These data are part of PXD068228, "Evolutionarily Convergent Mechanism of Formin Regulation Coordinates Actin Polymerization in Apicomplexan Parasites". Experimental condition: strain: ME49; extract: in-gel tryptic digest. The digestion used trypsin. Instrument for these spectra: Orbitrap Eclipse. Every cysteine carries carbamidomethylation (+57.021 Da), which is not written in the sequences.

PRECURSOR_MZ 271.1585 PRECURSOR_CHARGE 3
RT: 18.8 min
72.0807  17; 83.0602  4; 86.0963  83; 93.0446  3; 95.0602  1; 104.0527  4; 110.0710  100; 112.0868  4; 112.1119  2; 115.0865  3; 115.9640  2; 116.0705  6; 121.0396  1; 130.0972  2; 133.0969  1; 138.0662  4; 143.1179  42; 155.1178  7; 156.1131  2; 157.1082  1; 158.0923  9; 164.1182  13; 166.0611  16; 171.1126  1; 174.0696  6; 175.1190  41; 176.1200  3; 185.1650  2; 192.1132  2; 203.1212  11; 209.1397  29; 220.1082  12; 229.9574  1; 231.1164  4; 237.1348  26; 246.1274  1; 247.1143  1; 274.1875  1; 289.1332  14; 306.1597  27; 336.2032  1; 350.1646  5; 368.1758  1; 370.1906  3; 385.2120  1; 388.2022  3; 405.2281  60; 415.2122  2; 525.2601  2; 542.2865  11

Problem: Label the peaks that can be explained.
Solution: y1 +R 175.1190 | y2 +M 306.1597 | y3 +V 405.2281 | y4 +H 542.2865 | b2 +GL 171.1126 | y1-H2O 157.1082 | y1-NH3 158.0923 | y2-NH3 289.1332 | y3-NH3 388.2022 | y4-NH3 525.2601 | a2 143.1179 | internal VM-CO 203.1212 | internal VH-CO 209.1397 | internal VM 231.1164 | internal VH 237.1348 | internal VHV 336.2032 | internal HVM 368.1758 | V immonium 72.0807 | L/I immonium 86.0963 | M immonium 104.0527 | H immonium 110.0710 | R-NH3 immonium 112.0868 | y1 13C 176.1200

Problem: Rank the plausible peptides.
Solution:
  GLVHVMR	0.99

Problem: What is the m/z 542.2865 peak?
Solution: At m/z 542.2865 the ion is y4, which denotes the last 4 residues (HVMR), charge 1+.